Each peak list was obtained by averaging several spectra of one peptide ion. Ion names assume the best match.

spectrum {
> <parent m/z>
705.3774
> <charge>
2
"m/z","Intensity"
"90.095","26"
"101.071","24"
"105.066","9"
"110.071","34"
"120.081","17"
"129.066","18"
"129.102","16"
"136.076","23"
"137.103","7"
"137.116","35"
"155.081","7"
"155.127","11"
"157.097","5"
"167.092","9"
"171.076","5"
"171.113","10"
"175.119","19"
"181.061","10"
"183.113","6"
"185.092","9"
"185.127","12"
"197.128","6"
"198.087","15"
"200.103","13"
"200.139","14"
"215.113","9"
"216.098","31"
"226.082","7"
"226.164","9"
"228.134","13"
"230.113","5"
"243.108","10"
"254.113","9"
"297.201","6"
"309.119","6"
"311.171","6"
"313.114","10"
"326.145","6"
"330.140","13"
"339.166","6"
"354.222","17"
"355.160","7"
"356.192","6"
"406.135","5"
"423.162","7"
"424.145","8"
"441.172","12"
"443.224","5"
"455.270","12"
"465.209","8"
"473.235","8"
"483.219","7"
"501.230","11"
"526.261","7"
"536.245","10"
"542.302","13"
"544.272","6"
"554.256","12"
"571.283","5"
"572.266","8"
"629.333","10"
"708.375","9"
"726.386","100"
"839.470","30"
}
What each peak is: 155.13 is y1+ +K[Label:13C(6)15N(2)], 226.16 is y2+ +A, 297.20 is y3+ +A, 354.22 is y4+ +G, 455.27 is y5+ +T, 542.30 is y6+ +S, 629.33 is y7+ +S, 726.39 is y8+ +P, 839.47 is y9+ +I, 129.07 is b2+ +GA, 216.10 is b3+ +S, 571.28 is b6+ +QNI, 137.12 is y1-H2O+, 708.38 is y8-H2O+, 198.09 is b3-H2O+, 326.15 is b4-H2O+, 441.17 is b5-NH3+, 554.26 is b6-NH3+, 101.07 is a2+, 157.10 is int. PS-CO, 185.09 is int. PS, 200.10 is int. GAA, 200.14 is int. NI-CO, 215.11 is int. QN-CO, 228.13 is int. NI, 230.11 is int. TGA, 243.11 is int. QN, 330.14 is int. SQN, 356.19 is int. QNI, 443.22 is int. SQNI, 501.23 is int. PSSTGA
Peptide candidates:
  GASQNIIPSSTGAAK[Label:13C(6)15N(2)] - 0.99
Modifications: a heavy SILAC label on K15
Molecular formula: C52[13C]6H100N16[15N]2O22
Protein: Glyceraldehyde-3-phosphate dehydrogenase A (gapA, P0A9B2)
Protein's organism: Escherichia coli

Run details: The material is from Escherichia coli. For these spectra the fragmentation method was HCD.